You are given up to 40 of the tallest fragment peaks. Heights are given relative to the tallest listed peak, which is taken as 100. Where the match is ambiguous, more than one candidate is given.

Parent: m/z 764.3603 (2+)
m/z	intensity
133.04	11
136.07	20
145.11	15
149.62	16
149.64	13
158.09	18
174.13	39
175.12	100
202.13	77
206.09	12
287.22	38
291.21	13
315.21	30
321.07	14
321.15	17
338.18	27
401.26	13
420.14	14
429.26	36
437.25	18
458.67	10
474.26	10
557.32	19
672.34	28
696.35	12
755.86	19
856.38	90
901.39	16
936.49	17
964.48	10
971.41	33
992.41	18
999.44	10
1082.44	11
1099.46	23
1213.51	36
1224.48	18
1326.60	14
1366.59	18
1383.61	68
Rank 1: (+144.10)-GLNQDC(+57.02)C(+57.02)VVYR
ID confidence: 99%
Mods: an iTRAQ 4-plex tag on the N-terminus, carbamidomethylation on C6 and carbamidomethylation on C7 | Calculated mass: 1526.7092 Da | Intensity explained: 76% | Bonds covered: 10 of 10 | Source protein: Serine/threonine-protein kinase A-Raf (Araf, P04627) | Organism: Mus musculus | Order taken from the database: none
Peak identities: 175.12 (y1), 338.18 (y2), 437.25 (y3), 696.35 (y5), 856.38 (y6), 971.41 (y7), 1099.46 (y8), 1213.51 (y9), 1326.60 (y10), 202.13 (b1), 315.21 (b2), 429.26 (b3), 557.32 (b4), 672.34 (b5), 992.41 (b7), 158.09 (y1-NH3), 321.15 (y2-NH3), 1082.44 (y8-NH3), 174.13 (a1), 287.22 (a2), 401.26 (a3), 321.07 (int. C(+57.02)C(+57.02)), 420.14 (int. C(+57.02)C(+57.02)V), 133.04 (imm. C(cam)), 136.07 (imm. Y), 145.11 (whole tag)

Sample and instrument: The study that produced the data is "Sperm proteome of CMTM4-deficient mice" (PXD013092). The sample originates from Mus musculus. The sample: material: sperm; itraq mix: Cmtm4 knockout and wild type. The proteins had been digested by trypsin. Acquired on Q Exactive.